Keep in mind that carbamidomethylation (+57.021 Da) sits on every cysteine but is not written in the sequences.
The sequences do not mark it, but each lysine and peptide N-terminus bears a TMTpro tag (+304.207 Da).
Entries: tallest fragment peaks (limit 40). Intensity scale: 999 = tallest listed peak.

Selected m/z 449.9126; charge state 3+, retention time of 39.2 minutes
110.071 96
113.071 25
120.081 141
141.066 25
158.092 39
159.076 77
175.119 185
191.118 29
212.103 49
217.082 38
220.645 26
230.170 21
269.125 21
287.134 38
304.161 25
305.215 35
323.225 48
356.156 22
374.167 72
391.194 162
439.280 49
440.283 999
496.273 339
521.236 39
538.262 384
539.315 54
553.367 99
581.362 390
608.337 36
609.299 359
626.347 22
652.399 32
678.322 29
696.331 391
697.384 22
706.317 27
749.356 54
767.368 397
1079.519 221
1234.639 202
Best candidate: LYASAFSER (confidence 99%)
Mods: only the fixed ones; Monoisotopic mass: 1346.7155 Da; Explained intensity: 57%; Bonds covered: 7 of 8; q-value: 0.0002; Observed mass: 1346.716 Da; Stretches of unproven order: L1-Y2
Peaks accounted for:
mz,ion
175.119,y1
304.161,y2
391.194,y3
538.262,y4
609.299,y5
696.331,y6
767.368,y7
581.362,b2
652.399,b3
158.092,y1-NH3
287.134,y2-NH3
374.167,y3-NH3
521.236,y4-NH3
678.322,y6-H2O
749.356,y7-H2O
553.367,a2
141.066,internal-AS-H2O
159.076,internal-AS
217.082,internal-SE
120.081,immonium F
305.215,intact tag

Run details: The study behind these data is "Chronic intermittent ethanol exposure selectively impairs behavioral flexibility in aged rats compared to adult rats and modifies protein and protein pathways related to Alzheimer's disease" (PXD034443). Sample source (organism): Rattus norvegicus. The sample: material: hippocampus; time: young adult (8 weeks old at start); tmt mix: ethanol gavage and water gavage rats; fraction: 10. Enzyme used for proteolysis: trypsin. Measurements were performed with Q Exactive HF as the instrument.